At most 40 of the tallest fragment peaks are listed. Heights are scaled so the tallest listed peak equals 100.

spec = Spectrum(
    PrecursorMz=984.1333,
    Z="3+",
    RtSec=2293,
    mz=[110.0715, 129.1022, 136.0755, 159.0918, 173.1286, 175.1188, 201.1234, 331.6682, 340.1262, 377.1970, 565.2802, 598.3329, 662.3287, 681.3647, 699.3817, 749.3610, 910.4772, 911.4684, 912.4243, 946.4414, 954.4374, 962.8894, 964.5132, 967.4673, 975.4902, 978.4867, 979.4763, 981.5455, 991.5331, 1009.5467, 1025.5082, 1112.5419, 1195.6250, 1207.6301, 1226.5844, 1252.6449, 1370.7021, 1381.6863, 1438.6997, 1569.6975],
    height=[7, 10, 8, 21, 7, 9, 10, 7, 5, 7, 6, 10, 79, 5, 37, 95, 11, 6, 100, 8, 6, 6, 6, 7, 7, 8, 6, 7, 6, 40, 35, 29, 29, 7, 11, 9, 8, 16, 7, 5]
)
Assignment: SLLFHTPNVWGEGN[Deamidated]GNNSLYSPSTAMR
Match probability: 0.75
Also possible: SLLFHTPNVWGEGNGN[Deamidated]NSLYSPSTAMR, probability 0.15
Species: Akkermansia muciniphila; Precursor neutral mass: 2949.378 Da
Peaks accounted for, taking the likeliest candidate: immonium H at 110.0715, immonium Y at 136.0755, immonium W at 159.0918, a2 at 173.1286, y1 at 175.1188, b2 at 201.1234, y6²⁺ at 331.6682, y3 at 377.1970, y5 at 565.2802, b5 at 598.3329, y6 at 662.3287, b6 at 699.3817, y7 at 749.3610, b8 at 910.4772, y8 at 912.4243, b18-H2O²⁺ at 954.4374, a9 at 981.5455, b9-H2O at 991.5331, b9 at 1009.5467, y9 at 1025.5082, y10 at 1112.5419, b10 at 1195.6250, y11 at 1226.5844, b11 at 1252.6449, b12 at 1381.6863, b13 at 1438.6997, y15 at 1569.6975

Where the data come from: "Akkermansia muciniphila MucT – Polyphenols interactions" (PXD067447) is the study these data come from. The material is from Akkermansia muciniphila ATCC BAA-835. Sample conditions: strain: MucT (ATCC BAA-835); material: cells; medium: basal medium; treatment: vehicle control; time: 12 h. Proteolysis: trypsin. The instrument in this experiment was Orbitrap Exploris 480; ions were fragmented by HCD.